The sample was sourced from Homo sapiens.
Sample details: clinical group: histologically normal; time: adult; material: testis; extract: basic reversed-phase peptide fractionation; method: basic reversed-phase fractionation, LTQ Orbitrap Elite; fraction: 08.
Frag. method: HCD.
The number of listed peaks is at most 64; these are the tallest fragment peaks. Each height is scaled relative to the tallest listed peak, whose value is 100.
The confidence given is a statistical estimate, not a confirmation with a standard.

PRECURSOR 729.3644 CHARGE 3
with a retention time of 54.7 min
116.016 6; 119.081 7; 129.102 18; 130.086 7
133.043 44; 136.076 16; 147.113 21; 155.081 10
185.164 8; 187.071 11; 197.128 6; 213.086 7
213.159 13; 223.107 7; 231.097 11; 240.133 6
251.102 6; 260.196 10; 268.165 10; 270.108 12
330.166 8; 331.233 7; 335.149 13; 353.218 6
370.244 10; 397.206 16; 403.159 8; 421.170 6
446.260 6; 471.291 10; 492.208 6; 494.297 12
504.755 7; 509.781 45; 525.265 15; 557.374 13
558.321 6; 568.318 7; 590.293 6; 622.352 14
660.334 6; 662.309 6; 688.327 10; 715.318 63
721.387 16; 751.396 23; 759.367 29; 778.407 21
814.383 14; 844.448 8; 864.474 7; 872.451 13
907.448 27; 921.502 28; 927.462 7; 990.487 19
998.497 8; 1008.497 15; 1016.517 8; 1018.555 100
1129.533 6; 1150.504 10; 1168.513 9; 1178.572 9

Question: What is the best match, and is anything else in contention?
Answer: KQITSYGETC(cam)PGLEQYAIK, near certain

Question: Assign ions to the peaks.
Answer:
129.102,y_1-H2O
130.086,y_1-NH3
133.043,Imm-C(cam)
136.076,Imm-Y
147.113,y_1
155.081,int PG
187.071,int GE
213.086,int ET-H2O
223.107,int SY-CO
231.097,int ET
240.133,b_2-NH3
251.102,int SY
260.196,y_2
268.165,int PGL
331.233,y_3
353.218,b_3-NH3
370.244,b_3
397.206,int PGLE
403.159,int EQY-H2O
421.170,int EQY
471.291,b_4
492.208,int EQYA
494.297,y_4
504.755,b_9++
509.781,y_9++
525.265,int PGLEQ
558.321,b_5
622.352,y_5
688.327,int PGLEQY
721.387,b_6
751.396,y_6
778.407,b_7
864.474,y_7
907.448,b_8
921.502,y_8
990.487,b_9-H2O
1008.497,b_9
1018.555,y_9